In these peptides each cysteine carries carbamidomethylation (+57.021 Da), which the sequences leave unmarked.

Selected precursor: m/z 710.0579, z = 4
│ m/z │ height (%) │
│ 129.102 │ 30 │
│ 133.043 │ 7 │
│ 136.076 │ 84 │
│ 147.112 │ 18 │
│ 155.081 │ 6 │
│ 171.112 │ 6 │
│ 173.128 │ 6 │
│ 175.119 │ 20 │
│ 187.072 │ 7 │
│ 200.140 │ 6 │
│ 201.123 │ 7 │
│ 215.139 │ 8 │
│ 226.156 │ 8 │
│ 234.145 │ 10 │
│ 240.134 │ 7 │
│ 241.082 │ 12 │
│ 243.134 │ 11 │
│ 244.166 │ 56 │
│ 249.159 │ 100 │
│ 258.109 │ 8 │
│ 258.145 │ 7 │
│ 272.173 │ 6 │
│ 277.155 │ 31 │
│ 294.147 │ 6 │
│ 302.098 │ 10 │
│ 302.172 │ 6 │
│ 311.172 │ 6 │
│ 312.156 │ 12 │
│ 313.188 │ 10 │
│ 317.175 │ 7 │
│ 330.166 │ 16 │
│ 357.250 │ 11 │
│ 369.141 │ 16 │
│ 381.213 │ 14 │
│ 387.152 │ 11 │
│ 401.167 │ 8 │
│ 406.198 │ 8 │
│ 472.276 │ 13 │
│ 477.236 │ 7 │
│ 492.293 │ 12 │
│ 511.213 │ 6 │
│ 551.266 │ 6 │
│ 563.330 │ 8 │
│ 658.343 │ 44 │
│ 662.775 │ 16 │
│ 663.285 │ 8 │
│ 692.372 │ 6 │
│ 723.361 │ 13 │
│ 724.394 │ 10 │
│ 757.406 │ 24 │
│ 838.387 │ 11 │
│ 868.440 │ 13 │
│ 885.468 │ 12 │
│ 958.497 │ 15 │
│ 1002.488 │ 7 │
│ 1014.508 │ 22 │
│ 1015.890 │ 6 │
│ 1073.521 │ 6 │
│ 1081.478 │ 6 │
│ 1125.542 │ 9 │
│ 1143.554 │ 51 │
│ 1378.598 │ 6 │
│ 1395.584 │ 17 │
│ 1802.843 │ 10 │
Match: GVTVCHMHTEGDAPYTNEDCAGIFR
Match confidence: fairly high
Molecular formula: C118H177N35O41S3; Monoisotopic mass: 2836.2003 Da; Mass error: +0.8 ppm; Explained intensity: 26%; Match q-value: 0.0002; From protein: Acetyl-CoA hydrolase/transferase N-terminal domain-containing protein (g.36013, A0A1B6F135); Location: 98-122; Measured neutral mass: 2836.202 Da
Matched peaks:
136.076 → imm Y
129.102 → a2
175.119 → y1
1395.584 → b13
662.775 → b12^2
723.361 → y6
492.293 → y4
838.387 → y7
302.098 → int EGD
563.330 → y5
133.043 → imm C(cam)
258.145 → b3
240.134 → b3-H2O
1081.478 → y9
Another precursor seems to contribute: YLEEQVGEDLPK (2+, m/z 710.35): y1 147.112, y2 244.166, b2 277.155, y3 357.250, b3 406.198, y4 472.276, y6 658.343, y7 757.406, y8 885.468, y9 1014.508, y10 1143.554

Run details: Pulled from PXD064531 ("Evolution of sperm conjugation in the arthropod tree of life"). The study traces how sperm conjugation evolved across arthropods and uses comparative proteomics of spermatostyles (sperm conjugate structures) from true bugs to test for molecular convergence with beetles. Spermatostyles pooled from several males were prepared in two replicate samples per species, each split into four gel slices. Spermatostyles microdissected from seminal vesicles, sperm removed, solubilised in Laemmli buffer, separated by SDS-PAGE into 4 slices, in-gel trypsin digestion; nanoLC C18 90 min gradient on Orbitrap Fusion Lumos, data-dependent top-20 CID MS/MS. Experimental condition: organism: Cuerna striata; material: spermatostyles (pooled from several males); extract: SDS-PAGE gel slice, in-gel tryptic digest; fraction: gel slice 2. Cleavage enzyme: trypsin. Mass spectrometer: Orbitrap Fusion Lumos.